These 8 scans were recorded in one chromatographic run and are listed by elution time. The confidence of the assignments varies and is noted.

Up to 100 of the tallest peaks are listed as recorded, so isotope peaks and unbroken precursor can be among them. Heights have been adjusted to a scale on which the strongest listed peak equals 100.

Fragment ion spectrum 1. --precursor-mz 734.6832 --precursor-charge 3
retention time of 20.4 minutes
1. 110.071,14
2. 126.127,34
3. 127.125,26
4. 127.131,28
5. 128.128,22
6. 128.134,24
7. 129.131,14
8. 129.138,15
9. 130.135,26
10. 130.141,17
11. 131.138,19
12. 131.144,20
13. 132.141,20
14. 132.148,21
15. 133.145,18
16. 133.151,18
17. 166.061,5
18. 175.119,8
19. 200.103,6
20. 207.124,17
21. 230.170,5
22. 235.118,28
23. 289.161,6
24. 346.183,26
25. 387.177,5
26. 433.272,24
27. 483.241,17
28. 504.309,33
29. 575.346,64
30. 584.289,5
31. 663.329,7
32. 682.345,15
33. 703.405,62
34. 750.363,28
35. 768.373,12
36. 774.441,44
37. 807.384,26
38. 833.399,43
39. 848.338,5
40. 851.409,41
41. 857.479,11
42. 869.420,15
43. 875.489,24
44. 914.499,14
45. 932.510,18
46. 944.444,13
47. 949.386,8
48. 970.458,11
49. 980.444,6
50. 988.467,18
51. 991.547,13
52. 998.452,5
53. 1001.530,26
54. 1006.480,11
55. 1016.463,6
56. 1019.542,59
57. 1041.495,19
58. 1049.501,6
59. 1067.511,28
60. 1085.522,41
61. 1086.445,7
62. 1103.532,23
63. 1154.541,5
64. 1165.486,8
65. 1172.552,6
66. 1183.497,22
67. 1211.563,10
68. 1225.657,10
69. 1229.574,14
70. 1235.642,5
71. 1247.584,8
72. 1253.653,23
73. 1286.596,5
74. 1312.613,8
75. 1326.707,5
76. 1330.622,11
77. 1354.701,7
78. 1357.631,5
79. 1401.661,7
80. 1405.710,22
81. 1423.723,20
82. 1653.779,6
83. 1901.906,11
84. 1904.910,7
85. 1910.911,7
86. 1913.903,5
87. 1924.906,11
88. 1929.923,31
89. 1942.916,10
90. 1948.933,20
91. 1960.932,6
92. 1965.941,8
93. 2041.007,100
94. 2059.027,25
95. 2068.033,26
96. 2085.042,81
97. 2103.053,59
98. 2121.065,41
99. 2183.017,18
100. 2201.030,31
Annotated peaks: 175.12 y1 +R, 289.16 y3 +GG, 346.18 y4 +G, 483.24 y5 +H, 584.29 y6 +T, 848.34 y8 +S[Phospho]P, 949.39 y9 +T, 1086.45 y10 +H, 1183.50 y11 +P, 433.27 b1 +[TMTpro]-Q, 504.31 b2 +A, 575.35 b3 +A, 703.41 b4 +Q, 774.44 b5 +A, 875.49 b6 +T, 932.51 b7 +G, 1019.54 b8 +S, 1253.65 b10 +PH, 1354.70 b11 +T, 663.33 y7-H2O, 750.36 y8-H3PO4, 851.41 y9-H3PO4, 988.47 y10-H3PO4, 1085.52 y11-H3PO4, 1165.49 y11-H2O, 1172.55 y12-H3PO4, 1229.57 y13-H3PO4, 1330.62 y14-H3PO4, 1401.66 y15-H3PO4, 857.48 b6-H2O, 914.50 b7-H2O, 1001.53 b8-H2O, 1235.64 b10-H2O, 1423.72 b12-H3PO4, 991.55 a8, 1225.66 a10, 1326.71 a11, 200.10 internal-AQ, 207.12 internal-PH-CO, 235.12 internal-PH, 110.07 imm. H, 126.13 reporter, 127.13 reporter, 127.13 reporter, 128.13 reporter, 128.13 reporter, 129.13 reporter, 129.14 reporter, 130.14 reporter, 130.14 reporter, 131.14 reporter, 131.14 reporter, 132.14 reporter, 132.15 reporter, 133.15 reporter, 133.15 reporter
Best candidate: [TMTpro]-QAAQATGSPHTS[Phospho]PTHGGGR
Conf.: 90%
Next best: [TMTpro]-QAAQATGSPHTSPT[Phospho]HGGGR 5%
Same sequence; the site is what is uncertain.
Calculated monoisotopic mass: 2201.0299 Da | Mass error: -1.0 ppm | Bond coverage: 16 of 18 | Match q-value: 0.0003 | Precursor neutral mass: 2201.028 Da | Order not shown by the fragments: S12-P13

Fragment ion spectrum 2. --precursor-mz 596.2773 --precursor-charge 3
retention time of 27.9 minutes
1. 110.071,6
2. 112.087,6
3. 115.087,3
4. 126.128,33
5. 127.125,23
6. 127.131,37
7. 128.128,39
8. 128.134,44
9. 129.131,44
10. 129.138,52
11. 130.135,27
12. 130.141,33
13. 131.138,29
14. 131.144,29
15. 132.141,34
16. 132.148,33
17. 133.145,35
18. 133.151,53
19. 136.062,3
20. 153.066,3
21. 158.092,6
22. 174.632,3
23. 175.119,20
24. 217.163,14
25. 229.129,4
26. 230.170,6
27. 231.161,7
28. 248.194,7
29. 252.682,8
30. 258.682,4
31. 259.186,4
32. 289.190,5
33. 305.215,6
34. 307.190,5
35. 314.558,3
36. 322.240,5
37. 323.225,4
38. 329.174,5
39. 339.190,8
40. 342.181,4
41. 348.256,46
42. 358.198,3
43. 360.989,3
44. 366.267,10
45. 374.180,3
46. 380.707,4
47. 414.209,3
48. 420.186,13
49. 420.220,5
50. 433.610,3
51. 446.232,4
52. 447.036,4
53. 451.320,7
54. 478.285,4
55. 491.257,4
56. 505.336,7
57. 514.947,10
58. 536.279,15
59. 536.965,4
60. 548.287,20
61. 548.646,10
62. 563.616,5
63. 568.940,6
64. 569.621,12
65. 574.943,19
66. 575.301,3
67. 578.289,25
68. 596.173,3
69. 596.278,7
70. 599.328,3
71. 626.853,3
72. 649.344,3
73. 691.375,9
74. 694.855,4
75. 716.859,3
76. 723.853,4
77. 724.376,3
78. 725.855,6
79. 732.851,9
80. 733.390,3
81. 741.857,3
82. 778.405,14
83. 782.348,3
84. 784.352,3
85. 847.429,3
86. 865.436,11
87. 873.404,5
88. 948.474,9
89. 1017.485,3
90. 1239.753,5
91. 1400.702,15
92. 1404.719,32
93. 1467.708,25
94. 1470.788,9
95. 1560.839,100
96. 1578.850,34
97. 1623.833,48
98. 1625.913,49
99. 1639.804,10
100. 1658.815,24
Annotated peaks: 175.12 y1 +R, 420.22 y4 +SSA, 491.26 y5 +A, 578.29 y6 +S, 691.38 y7 +I, 778.41 y8 +S, 865.44 y9 +S, 231.16 b1^2 +[TMTpro]-R, 158.09 y1-NH3, 229.13 y2-NH3, 847.43 y9-H2O, 948.47 y10-CH4SO, 339.19 b3-H3PO4^2, 563.62 parent-H3PO4^3, 574.94 parent-CH4SO^3, 596.28 parent^3, 112.09 imm. R-NH3, 305.22 intact tag, 126.13 reporter, 127.13 reporter, 127.13 reporter, 128.13 reporter, 128.13 reporter, 129.13 reporter, 129.14 reporter, 130.14 reporter, 130.14 reporter, 131.14 reporter, 131.14 reporter, 132.14 reporter, 132.15 reporter, 133.15 reporter, 133.15 reporter
Best candidate: [TMTpro]-RM[Oxidation]S[Phospho]M[Oxidation]SSISASSAR
Conf.: 90%
Next best: n/a
Calculated monoisotopic mass: 1785.8075 Da | Mass error: +1.4 ppm | Bond coverage: 8 of 12 | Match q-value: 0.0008 | Species: Rattus norvegicus | Precursor neutral mass: 1785.810 Da | Order not shown by the fragments: M2-M4, S10-A12

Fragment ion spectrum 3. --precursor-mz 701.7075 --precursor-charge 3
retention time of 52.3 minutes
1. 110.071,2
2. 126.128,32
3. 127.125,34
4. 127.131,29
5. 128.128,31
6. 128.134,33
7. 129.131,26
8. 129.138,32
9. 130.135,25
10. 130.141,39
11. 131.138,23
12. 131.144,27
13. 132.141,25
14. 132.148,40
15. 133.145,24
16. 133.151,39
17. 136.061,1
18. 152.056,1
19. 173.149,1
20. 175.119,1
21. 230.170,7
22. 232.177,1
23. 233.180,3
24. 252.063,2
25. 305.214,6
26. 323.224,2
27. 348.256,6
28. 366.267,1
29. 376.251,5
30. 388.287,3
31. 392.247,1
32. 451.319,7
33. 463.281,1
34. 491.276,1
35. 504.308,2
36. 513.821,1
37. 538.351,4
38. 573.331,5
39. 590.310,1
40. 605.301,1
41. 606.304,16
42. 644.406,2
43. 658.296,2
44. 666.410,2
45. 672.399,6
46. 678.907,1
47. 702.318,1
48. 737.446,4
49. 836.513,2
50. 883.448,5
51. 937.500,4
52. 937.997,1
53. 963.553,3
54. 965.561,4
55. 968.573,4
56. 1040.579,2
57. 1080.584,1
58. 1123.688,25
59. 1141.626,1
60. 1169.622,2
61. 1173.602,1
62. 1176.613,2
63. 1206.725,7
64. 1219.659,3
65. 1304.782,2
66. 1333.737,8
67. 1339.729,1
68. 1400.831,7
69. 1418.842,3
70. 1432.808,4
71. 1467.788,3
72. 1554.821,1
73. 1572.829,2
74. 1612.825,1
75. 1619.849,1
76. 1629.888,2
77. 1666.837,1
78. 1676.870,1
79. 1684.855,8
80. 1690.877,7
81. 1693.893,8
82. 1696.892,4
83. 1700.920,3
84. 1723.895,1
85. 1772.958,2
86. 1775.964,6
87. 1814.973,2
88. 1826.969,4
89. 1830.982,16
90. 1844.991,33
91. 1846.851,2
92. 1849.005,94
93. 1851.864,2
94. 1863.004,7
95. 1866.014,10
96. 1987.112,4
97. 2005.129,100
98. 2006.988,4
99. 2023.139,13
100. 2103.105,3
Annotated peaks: 451.32 y1 +K[TMTpro], 538.35 y2 +S, 666.41 y3 +Q, 737.45 y4 +A, 836.51 y5 +V, 965.56 y6 +E, 1080.58 y7 +D, 1333.74 y9 +PR, 1432.81 y10 +V, 376.25 b1 +[TMTpro]-A, 504.31 b2 +Q, 1219.66 y8-NH3, 1629.89 y12-H3PO4, 573.33 b3-H3PO4, 672.40 b4-H3PO4, 463.28 b6-H3PO4^2, 1040.58 b7-H3PO4, 1169.62 b8-H3PO4, 1339.73 b10-H3PO4, 1467.79 b11-H3PO4, 1554.82 b12-H3PO4, 348.26 a1, 2103.11 parent, 305.21 intact tag, 126.13 reporter, 127.13 reporter, 127.13 reporter, 128.13 reporter, 128.13 reporter, 129.13 reporter, 129.14 reporter, 130.14 reporter, 130.14 reporter, 131.14 reporter, 131.14 reporter, 132.14 reporter, 132.15 reporter, 133.15 reporter, 133.15 reporter
Best candidate: [TMTpro]-AQS[Phospho]VPRDEVAQSK[TMTpro]
Conf.: 90%
Next best: n/a
Calculated monoisotopic mass: 2102.1018 Da | Mass error: -0.6 ppm | Bond coverage: 11 of 12 | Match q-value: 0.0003 | Species: Rattus norvegicus | Precursor neutral mass: 2102.101 Da | Order not shown by the fragments: P5-R6

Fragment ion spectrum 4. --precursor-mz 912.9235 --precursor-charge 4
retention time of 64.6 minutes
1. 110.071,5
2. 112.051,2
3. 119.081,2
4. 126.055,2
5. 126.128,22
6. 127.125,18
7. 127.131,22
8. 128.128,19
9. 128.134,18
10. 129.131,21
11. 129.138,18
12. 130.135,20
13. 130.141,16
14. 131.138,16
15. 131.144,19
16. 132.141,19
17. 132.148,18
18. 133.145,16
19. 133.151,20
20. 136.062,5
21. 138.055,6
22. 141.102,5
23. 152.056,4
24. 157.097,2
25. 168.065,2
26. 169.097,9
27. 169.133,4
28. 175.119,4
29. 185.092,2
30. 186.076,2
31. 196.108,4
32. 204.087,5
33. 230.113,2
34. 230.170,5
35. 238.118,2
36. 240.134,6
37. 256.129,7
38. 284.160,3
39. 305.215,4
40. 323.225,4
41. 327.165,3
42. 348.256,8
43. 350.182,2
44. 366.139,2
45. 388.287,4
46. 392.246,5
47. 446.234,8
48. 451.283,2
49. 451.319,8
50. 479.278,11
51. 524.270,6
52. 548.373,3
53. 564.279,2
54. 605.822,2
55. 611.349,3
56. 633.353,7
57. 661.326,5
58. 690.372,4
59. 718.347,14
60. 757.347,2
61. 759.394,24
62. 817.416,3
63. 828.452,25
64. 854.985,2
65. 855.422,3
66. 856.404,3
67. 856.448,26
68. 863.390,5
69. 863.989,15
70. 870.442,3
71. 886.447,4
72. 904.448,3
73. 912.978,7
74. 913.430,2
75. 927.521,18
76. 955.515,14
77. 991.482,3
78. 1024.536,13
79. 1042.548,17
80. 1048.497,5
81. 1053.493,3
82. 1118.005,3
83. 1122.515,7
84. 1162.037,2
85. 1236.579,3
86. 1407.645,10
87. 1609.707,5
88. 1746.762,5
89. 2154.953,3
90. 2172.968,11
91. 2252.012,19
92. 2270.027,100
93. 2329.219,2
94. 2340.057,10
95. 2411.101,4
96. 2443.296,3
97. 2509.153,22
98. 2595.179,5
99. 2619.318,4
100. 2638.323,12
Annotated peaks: 175.12 y1 +R, 446.23 y4 +PSS, 661.33 y6 +SQ, 718.35 y7 +G, 817.42 y8 +V, 904.45 y9 +S, 991.48 y10 +S, 1048.50 y11 +G, 1236.58 y13 +TS, 1407.65 y15 +GN, 1609.71 y17 +SD, 1746.76 y18 +H, 2172.97 y22, 2270.03 y23 +P, 757.35 y23^3, 2509.15 y26 +PAA, 392.25 b1 +[TMTpro]-S, 479.28 b2 +S, 633.35 b4 +PG, 690.37 b5 +G, 1053.49 b8 +S[Phospho]PV, 2154.95 y22-H2O, 2252.01 y23-H2O, 1162.04 y24-H2O^2, 759.39 b6-H3PO4, 856.45 b7-H3PO4, 955.52 b8-H3PO4, 1042.55 b9-H3PO4, 1122.52 b9-H2O, 451.28 a2, 141.10 internal-PA-CO, 157.10 internal-VG, 169.10 internal-PA, 185.09 internal-SP, 238.12 internal-SPA-H2O, 240.13 internal-PAA, 256.13 internal-SPA, 284.16 internal-PVS, 327.17 internal-SPAA, 524.27 internal-PPLTD, 564.28 internal-PLTDH, 110.07 imm. H, 305.22 intact tag, 126.13 reporter, 127.13 reporter, 127.13 reporter, 128.13 reporter, 128.13 reporter, 129.13 reporter, 129.14 reporter, 130.14 reporter, 130.14 reporter, 131.14 reporter, 131.14 reporter, 132.14 reporter, 132.15 reporter, 133.15 reporter, 133.15 reporter
Best candidate: [TMTpro]-SSPGGS[Phospho]PVSPAAPPLTDHSDGNTSGSSVGSQPSSR
Conf.: 99%
Next best: n/a
Calculated monoisotopic mass: 3647.6661 Da | Mass error: -0.3 ppm | Bond coverage: 20 of 34 | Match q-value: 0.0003 | Precursor neutral mass: 3647.665 Da | Order not shown by the fragments: P3-G4, S6-V8, P10-A12, P14-D17, S19-D20, G21-N22, T23-S24, S30-Q31, P32-S34

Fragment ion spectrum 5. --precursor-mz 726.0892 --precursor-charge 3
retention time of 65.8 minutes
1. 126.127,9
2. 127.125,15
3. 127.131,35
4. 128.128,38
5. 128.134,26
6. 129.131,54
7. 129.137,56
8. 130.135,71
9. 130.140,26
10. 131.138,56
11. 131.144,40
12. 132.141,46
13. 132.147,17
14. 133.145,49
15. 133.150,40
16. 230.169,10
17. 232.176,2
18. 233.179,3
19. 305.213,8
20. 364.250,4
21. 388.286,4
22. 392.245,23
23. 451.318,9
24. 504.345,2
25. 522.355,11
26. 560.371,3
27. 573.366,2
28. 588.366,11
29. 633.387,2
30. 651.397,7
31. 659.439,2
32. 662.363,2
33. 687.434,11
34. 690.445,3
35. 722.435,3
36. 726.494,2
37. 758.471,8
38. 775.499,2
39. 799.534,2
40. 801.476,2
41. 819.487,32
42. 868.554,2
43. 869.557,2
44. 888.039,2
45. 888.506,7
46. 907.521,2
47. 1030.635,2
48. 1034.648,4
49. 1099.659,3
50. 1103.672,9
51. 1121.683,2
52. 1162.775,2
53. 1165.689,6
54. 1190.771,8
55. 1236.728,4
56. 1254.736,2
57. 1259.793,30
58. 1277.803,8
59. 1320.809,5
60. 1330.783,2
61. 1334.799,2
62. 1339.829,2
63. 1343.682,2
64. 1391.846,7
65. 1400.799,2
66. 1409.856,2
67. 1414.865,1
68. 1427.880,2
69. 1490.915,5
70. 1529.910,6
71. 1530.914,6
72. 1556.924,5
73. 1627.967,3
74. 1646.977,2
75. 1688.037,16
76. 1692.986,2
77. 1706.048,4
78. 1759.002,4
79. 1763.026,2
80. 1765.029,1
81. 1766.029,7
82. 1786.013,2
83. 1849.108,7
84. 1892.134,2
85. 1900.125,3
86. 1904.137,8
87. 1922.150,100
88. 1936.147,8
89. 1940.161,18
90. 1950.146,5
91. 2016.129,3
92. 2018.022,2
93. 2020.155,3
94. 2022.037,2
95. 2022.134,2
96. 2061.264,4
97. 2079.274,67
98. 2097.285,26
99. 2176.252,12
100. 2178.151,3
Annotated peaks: 451.32 y1 +K[TMTpro], 522.36 y2 +A, 651.40 y3 +E, 722.44 y4 +A, 819.49 y5 +P, 392.25 b1 +[TMTpro]-S, 588.37 b3 +PV, 687.43 b4 +V, 758.47 b5 +A, 1190.77 b6 +K[TMTpro], 504.35 y2-H2O, 633.39 y3-H2O, 801.48 y5-H2O, 888.51 y6-H3PO4, 1320.81 y7-H3PO4, 1391.85 y8-H3PO4, 1490.92 y9-H3PO4, 1259.79 b7-H3PO4, 1427.88 b9-H3PO4, 1556.92 b10-H3PO4, 1627.97 b11-H3PO4, 364.25 a1, 560.37 a3, 659.44 a4, 1162.78 a6, 2176.25 parent, 799.53 internal-PVVAK[TMTpro], 305.21 intact tag, 126.13 reporter, 127.13 reporter, 127.13 reporter, 128.13 reporter, 128.13 reporter, 129.13 reporter, 129.14 reporter, 130.14 reporter, 130.14 reporter, 131.14 reporter, 131.14 reporter, 132.14 reporter, 132.15 reporter, 133.15 reporter, 133.15 reporter
Best candidate: [TMTpro]-SPVVAK[TMTpro]S[Phospho]PAEAK[TMTpro]
Conf.: 99%
Next best: n/a
Calculated monoisotopic mass: 2175.2486 Da | Mass error: -1.3 ppm | Bond coverage: 10 of 11 | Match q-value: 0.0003 | Species: Rattus norvegicus | Precursor neutral mass: 2175.246 Da | Order not shown by the fragments: P2-V3

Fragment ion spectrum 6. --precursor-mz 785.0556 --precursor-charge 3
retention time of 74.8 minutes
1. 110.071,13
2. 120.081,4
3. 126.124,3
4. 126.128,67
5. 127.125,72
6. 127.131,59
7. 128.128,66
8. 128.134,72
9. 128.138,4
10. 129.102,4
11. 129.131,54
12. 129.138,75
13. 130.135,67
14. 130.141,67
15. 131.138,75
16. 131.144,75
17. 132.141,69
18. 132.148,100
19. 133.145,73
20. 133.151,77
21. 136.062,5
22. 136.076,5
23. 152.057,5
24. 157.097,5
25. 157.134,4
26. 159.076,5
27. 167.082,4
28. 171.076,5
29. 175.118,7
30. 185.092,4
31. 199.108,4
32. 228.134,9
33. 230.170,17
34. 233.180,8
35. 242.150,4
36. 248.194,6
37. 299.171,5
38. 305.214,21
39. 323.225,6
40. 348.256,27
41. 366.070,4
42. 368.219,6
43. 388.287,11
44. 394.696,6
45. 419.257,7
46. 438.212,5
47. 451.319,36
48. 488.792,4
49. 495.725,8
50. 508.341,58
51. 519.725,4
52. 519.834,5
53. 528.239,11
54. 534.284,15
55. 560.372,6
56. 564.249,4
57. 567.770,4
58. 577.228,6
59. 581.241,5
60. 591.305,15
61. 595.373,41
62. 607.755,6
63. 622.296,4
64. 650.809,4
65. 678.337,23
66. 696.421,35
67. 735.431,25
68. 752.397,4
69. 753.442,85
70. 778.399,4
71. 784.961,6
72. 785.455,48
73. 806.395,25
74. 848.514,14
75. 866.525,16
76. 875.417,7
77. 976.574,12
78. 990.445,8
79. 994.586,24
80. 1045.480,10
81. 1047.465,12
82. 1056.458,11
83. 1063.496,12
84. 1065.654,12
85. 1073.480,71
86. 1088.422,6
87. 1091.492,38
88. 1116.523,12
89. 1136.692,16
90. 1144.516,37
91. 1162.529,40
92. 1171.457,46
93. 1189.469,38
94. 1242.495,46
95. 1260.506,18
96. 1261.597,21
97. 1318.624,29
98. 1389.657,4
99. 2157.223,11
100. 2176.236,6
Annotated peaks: 451.32 y1 +K[TMTpro], 508.34 y2 +G, 595.37 y3 +S, 696.42 y4 +T, 753.44 y5 +G, 866.53 y6 +L, 994.59 y8 +GA, 419.26 b1 +[TMTpro]-N, 534.28 b2 +D, 591.31 b3 +G, 678.34 b4 +S, 806.40 b5 +Q, 1088.42 b7 +S[Phospho]D, 1189.47 b8 +T, 1260.51 b9 +A, 735.43 y5-H2O, 368.22 y5-H2O^2, 848.51 y6-H2O, 976.57 y8-H2O, 488.79 y8-H2O^2, 875.42 b6-H3PO4, 990.45 b7-H3PO4, 1091.49 b8-H3PO4, 1171.46 b8-H2O, 1162.53 b9-H3PO4, 1242.50 b9-H2O, 1261.60 b10-H3PO4, 1318.62 b11-H3PO4, 1389.66 b12-H3PO4, 778.40 a5, 752.40 parent-H3PO4^3, 129.10 internal-VG-CO, 157.10 internal-VG, 159.08 internal-GT, 228.13 internal-AVG, 242.15 internal-GAL, 299.17 internal-AVGA, 305.21 intact tag, 126.12 reporter, 126.13 reporter, 127.13 reporter, 127.13 reporter, 128.13 reporter, 128.13 reporter, 128.14 reporter, 129.13 reporter, 129.14 reporter, 130.14 reporter, 130.14 reporter, 131.14 reporter, 131.14 reporter, 132.14 reporter, 132.15 reporter, 133.15 reporter, 133.15 reporter
Best candidate: [TMTpro]-NDGSQS[Phospho]DTAVGALGTSGK[TMTpro]
Conf.: 98%
Next best: n/a
Calculated monoisotopic mass: 2352.1455 Da | Mass error: -0.2 ppm | Bond coverage: 15 of 17 | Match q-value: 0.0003 | Species: Rattus norvegicus | Precursor neutral mass: 2352.145 Da | Order not shown by the fragments: S6-D7, G11-A12

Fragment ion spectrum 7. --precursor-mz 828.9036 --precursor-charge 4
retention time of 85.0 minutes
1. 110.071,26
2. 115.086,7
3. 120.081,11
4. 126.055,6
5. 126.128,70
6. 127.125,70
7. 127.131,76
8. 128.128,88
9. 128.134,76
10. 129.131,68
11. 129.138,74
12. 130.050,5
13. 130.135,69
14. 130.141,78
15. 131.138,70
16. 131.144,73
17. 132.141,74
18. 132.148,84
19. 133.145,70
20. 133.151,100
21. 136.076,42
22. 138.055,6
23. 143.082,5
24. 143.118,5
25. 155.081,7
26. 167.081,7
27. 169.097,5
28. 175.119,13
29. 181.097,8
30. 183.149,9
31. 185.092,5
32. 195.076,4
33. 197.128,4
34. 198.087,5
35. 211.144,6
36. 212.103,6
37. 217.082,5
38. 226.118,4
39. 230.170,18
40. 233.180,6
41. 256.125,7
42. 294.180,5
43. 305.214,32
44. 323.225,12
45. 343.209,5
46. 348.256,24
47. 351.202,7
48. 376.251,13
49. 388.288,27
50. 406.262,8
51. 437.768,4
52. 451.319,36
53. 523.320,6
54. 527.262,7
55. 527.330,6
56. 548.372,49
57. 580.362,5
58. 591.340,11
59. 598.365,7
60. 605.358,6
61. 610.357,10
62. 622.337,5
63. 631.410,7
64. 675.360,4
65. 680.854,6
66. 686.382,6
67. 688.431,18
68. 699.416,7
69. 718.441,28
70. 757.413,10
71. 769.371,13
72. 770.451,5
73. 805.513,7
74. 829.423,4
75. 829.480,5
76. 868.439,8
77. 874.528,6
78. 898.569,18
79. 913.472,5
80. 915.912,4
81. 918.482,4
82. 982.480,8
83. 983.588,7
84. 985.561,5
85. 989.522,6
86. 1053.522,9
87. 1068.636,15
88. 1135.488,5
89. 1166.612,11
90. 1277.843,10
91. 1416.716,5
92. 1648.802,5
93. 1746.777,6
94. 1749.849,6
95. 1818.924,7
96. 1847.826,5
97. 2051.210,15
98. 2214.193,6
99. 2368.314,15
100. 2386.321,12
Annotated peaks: 175.12 y1 +R, 343.21 y3 +PA, 527.33 y5 +AL, 598.37 y6 +A, 699.42 y7 +T, 770.45 y8 +A, 376.25 b1 +[TMTpro]-A, 523.32 b2 +F, 686.38 b3 +Y, 348.26 a1, 120.08 imm. F, 136.08 imm. Y, 305.21 intact tag, 126.13 reporter, 127.13 reporter, 127.13 reporter, 128.13 reporter, 128.13 reporter, 129.13 reporter, 129.14 reporter, 130.14 reporter, 130.14 reporter, 131.14 reporter, 131.14 reporter, 132.14 reporter, 132.15 reporter, 133.15 reporter, 133.15 reporter
Best candidate: [TMTpro]-AFYGS[Phospho]EEDEAK[TMTpro]GPGSEEAATAALPAR
Conf.: 60%
Next best: [TMTpro]-AFYGSEEDEAK[TMTpro]GPGS[Phospho]EEAATAALPAR 20%; [TMTpro]-AFY[Phospho]GSEEDEAK[TMTpro]GPGSEEAATAALPAR 5%
Same sequence; the site is what is uncertain.
Precursor neutral mass: 3311.585 Da

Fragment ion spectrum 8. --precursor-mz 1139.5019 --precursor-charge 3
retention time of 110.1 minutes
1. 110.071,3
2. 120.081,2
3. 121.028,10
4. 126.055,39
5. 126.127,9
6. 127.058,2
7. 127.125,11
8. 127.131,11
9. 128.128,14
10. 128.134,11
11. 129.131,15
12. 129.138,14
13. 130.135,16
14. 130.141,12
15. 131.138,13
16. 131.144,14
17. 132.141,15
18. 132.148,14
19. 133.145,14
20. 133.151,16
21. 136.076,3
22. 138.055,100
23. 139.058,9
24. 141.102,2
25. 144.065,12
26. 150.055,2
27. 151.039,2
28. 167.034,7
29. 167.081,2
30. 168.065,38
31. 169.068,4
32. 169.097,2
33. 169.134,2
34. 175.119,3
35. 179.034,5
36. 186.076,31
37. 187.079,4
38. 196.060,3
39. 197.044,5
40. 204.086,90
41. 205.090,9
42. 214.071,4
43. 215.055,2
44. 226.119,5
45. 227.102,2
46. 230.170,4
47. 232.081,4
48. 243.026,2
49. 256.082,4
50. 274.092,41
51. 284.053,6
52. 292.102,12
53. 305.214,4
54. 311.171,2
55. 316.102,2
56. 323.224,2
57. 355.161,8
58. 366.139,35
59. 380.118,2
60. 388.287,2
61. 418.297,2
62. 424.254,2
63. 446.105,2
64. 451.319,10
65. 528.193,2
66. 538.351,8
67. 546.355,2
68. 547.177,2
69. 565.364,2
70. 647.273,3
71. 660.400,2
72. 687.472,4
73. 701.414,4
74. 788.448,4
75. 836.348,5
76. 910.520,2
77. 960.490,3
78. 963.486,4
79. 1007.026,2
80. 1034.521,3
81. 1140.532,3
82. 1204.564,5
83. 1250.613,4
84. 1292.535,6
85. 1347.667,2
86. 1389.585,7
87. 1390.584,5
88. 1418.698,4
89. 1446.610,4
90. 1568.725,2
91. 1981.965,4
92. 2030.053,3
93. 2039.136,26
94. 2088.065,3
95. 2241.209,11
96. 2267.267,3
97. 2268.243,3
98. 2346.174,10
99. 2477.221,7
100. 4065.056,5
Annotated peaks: 175.12 y1 +R, 836.35 y7, 1292.54 y11, 1389.59 y12 +P, 1446.61 y13 +G, 546.36 b3 +[TMTpro]-GAI, 660.40 b4 +N, 963.49 b7 +MGD, 1034.52 b8 +A, 1250.61 b10-H3PO4, 1347.67 b11-H3PO4, 1418.70 b12-H3PO4, 120.08 imm. F, 305.21 intact tag, 126.13 reporter, 127.13 reporter, 127.13 reporter, 128.13 reporter, 128.13 reporter, 129.13 reporter, 129.14 reporter, 130.14 reporter, 130.14 reporter, 131.14 reporter, 131.14 reporter, 132.14 reporter, 132.15 reporter, 133.15 reporter, 133.15 reporter, 1390.58 y12 13C
Best candidate: [TMTpro]-GAINMGDAFS[Phospho]PAPAGTQGPPPMMGMNMNNR
Conf.: 90%
Next best: n/a
Calculated monoisotopic mass: 3415.4966 Da | Mass error: -3.7 ppm | Bond coverage: 9 of 29 | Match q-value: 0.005 | Species: Rattus norvegicus | Precursor neutral mass: 3415.484 Da | Order not shown by the fragments: G1-I3, M5-D7, F9-Q17, P20-M23, G24-N29

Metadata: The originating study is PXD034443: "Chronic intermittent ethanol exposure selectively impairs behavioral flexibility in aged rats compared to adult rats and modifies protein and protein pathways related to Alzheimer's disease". Sample species: Rattus norvegicus. Sample conditions: material: hippocampus; time: aged (70 weeks old at start); extract: phosphopeptide enrichment; tmt mix: ethanol gavage and water gavage rats; fraction: 5. Protease used: trypsin. The mass spectrometer was Q Exactive HF.